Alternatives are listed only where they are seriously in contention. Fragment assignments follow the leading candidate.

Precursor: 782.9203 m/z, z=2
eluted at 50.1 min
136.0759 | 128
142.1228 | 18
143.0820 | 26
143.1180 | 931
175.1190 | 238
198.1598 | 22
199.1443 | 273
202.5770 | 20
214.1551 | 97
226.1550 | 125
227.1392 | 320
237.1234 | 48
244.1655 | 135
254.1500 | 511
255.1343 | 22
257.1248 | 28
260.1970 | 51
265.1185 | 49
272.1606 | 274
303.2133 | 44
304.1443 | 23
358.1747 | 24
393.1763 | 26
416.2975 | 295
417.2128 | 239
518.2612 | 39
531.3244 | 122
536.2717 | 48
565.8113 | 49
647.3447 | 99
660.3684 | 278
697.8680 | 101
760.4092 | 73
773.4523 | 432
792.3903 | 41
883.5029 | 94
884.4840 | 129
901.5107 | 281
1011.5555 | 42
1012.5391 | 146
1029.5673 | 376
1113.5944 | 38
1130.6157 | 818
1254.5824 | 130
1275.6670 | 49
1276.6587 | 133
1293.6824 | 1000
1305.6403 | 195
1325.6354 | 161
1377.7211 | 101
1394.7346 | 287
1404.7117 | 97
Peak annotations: 1293.6824 is y10; 143.1180 is a1; 1130.6157 is y9; 254.1500 is b2-H2O; 773.4523 is y6; 1029.5673 is y8; 416.2975 is y3; 1394.7346 is y11; 901.5107 is y7; 660.3684 is y5; 272.1606 is b2; 417.2128 is b3-H2O; 175.1190 is y1; 1012.5391 is y8-NH3; 244.1655 is a2; 1276.6587 is y10-NH3; 884.4840 is y7-NH3; 136.0759 is Imm-Y; 531.3244 is y4; 697.8680 is y11(2+); 647.3447 is y10(2+); 883.5029 is y7-H2O; 565.8113 is y9(2+); 265.1185 is int. TY; 1275.6670 is y10-H2O; 536.2717 is b4; 237.1234 is int. TY-CO; 303.2133 is y2; 1011.5555 is y8-H2O; 792.3903 is b6; 518.2612 is b4-H2O; 1113.5944 is y9-NH3; 257.1248 is int. QQ; 393.1763 is int. YTQ; 358.1747 is int. TQQ
Plausible peptides:
  [+57.0215]-LTYTQQLEDLKR (85%)
  none of these (15%)
Mods: carbamidomethylation on the N-terminus
Mass error: +0.2 ppm
Matched intensity: 81%
Protein match: Myosin-7 (Myh7, Q91Z83)
Residues: 1306-1317
Observed mass: 1563.826 Da
Residues whose order the peaks leave open: none

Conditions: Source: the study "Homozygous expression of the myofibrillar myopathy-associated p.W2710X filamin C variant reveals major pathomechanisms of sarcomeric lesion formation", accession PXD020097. Organism of origin: Mus musculus. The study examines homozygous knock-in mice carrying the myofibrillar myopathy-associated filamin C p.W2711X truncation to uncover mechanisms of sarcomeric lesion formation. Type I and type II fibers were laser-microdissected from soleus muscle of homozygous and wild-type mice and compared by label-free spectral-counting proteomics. The sample: material: soleus muscle fiber sarcoplasm, laser-microdissected; extract: tryptic digest. For digestion, trypsin was used. Mass spectrometer: Q Exactive.